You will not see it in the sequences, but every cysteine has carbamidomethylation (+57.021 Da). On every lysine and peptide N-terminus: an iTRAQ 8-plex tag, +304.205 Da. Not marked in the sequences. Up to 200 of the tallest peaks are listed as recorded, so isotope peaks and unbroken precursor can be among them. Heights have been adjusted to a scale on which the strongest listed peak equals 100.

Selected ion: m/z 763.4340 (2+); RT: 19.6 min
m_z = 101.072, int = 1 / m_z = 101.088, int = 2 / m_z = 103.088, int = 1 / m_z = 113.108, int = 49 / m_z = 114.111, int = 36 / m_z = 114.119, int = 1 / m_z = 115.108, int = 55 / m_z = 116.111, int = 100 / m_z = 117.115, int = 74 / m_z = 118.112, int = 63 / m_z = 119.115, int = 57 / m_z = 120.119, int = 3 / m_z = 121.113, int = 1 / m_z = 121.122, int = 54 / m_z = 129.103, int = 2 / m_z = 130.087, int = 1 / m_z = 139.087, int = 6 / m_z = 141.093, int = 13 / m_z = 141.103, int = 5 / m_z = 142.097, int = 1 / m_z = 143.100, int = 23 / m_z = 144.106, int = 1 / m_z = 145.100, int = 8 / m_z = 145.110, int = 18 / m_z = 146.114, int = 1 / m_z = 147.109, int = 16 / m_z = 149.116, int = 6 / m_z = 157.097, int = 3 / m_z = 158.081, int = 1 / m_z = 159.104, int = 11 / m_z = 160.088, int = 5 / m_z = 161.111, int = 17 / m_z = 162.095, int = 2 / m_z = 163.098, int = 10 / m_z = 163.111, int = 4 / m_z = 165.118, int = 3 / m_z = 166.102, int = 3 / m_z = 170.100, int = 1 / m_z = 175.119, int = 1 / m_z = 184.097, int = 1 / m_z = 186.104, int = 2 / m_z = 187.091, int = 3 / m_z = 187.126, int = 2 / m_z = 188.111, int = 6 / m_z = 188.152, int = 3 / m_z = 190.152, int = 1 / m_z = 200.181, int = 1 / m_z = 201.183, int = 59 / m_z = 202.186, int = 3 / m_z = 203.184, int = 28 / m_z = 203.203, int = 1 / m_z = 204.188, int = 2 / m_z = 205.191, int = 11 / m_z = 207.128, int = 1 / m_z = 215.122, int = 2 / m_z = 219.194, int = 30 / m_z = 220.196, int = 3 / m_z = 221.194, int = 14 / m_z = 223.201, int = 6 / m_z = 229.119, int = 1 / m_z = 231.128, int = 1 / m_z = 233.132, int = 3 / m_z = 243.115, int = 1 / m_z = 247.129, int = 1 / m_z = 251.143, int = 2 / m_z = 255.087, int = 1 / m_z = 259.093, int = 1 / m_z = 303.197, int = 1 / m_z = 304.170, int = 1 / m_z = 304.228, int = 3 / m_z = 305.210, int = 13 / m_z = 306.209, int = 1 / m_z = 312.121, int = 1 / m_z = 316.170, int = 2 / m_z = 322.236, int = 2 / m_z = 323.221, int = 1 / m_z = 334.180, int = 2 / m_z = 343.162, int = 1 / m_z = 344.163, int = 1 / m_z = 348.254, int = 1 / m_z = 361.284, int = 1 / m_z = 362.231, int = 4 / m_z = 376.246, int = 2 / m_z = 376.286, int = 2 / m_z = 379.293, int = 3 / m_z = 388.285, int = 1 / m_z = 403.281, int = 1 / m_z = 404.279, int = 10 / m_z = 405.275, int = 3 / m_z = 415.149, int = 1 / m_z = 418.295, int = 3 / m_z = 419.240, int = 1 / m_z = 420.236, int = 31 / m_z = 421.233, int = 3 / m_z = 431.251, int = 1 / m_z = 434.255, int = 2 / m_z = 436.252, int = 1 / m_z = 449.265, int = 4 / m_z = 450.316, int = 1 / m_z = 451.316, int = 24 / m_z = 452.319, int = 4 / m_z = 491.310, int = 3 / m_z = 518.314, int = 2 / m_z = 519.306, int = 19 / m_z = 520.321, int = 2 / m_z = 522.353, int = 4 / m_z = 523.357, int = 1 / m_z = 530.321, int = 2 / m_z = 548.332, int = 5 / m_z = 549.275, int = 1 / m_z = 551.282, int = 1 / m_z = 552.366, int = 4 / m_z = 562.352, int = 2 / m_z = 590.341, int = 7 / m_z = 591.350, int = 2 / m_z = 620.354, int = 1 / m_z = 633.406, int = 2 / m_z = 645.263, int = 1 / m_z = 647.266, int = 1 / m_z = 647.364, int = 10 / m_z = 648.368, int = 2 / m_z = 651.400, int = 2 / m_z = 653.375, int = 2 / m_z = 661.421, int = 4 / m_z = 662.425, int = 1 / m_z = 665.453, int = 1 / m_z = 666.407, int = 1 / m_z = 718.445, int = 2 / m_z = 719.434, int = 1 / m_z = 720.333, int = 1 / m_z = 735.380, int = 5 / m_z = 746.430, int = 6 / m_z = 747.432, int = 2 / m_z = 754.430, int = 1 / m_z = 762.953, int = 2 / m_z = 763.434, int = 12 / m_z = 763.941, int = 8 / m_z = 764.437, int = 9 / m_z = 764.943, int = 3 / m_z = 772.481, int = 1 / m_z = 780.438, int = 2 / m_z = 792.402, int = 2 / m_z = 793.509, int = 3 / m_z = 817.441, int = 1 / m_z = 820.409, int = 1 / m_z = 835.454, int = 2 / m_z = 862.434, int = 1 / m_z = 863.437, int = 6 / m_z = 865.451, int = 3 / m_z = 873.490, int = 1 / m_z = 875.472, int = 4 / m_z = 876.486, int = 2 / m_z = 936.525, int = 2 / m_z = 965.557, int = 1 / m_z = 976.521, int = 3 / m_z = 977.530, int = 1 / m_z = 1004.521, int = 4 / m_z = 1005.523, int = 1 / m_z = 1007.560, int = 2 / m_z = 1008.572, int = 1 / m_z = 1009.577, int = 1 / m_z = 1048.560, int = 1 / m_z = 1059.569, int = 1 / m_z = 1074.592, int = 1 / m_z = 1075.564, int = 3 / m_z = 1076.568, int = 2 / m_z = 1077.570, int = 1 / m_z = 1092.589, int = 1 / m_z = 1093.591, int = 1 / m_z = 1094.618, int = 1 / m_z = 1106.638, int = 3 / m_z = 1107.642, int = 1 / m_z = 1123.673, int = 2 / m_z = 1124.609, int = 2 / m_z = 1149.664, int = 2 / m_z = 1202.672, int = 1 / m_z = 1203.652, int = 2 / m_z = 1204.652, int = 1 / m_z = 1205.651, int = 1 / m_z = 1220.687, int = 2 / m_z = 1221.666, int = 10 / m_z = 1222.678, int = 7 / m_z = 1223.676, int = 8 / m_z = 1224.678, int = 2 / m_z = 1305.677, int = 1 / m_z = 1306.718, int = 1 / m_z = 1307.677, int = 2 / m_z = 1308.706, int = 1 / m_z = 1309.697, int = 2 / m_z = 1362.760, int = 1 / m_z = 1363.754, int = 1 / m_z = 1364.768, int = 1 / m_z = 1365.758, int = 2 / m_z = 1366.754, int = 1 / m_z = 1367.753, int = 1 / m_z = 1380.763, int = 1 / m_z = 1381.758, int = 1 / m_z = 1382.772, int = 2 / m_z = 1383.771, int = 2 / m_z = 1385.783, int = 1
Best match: DVAGVEEAK [99%]
Calculated mass: 1524.8609 Da | Intensity explained: 57% | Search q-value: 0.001
Fragment ions: 451.316 y1, 522.353 y2, 651.400 y3, 780.438 y4, 936.525 y6, 1007.560 y7, 1106.638 y8, 420.236 b1, 519.306 b2, 590.341 b3, 647.364 b4, 746.430 b5, 875.472 b6, 1004.521 b7, 1075.564 b8, 431.251 y5-H2O 2+, 491.310 a2, 562.352 a3, 976.521 a7, 754.430 prec-H2O 2+, 763.434 prec 2+, 305.210 intact tag, 113.108 reporter ion, 114.111 reporter ion, 114.119 reporter ion, 115.108 reporter ion, 116.111 reporter ion, 117.115 reporter ion, 118.112 reporter ion, 119.115 reporter ion, 120.119 reporter ion, 121.113 reporter ion, 121.122 reporter ion, 452.319 y1 iso1, 523.357 y2 iso1, 591.350 b3 iso1, 648.368 b4 iso1, 747.432 b5 iso1, 763.941 prec 2+ iso1, 764.437 prec 2+ iso2, 764.943 prec 2+ iso3, 977.530 a7 iso1, 1005.523 b7 iso1, 1008.572 y7 iso1, 1076.568 b8 iso1, 1077.570 b8 iso2, 1107.642 y8 iso1

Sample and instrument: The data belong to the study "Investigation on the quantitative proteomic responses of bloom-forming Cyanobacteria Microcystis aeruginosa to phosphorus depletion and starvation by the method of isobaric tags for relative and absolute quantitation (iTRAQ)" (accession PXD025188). This sample is of Microcystis aeruginosa origin. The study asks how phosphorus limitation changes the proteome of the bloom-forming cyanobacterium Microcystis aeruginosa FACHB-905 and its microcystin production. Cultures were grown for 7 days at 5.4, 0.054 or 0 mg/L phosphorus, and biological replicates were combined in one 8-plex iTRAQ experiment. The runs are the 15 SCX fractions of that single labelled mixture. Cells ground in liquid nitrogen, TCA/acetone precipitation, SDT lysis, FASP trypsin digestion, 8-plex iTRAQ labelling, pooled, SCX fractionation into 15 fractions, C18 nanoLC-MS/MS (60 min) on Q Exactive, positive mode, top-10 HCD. Recorded for this sample: strain: FACHB-905; material: cells; medium: BG-11 with varied phosphorus; time: 7 days; mixed conditions: phosphorus 5.4 mg/L (2 replicates), 0.054 mg/L (3 replicates), 0 mg/L (3 replicates); fraction: SCX fraction 7. Enzyme used for proteolysis: trypsin. Data were collected with HCD fragmentation on Q Exactive HF.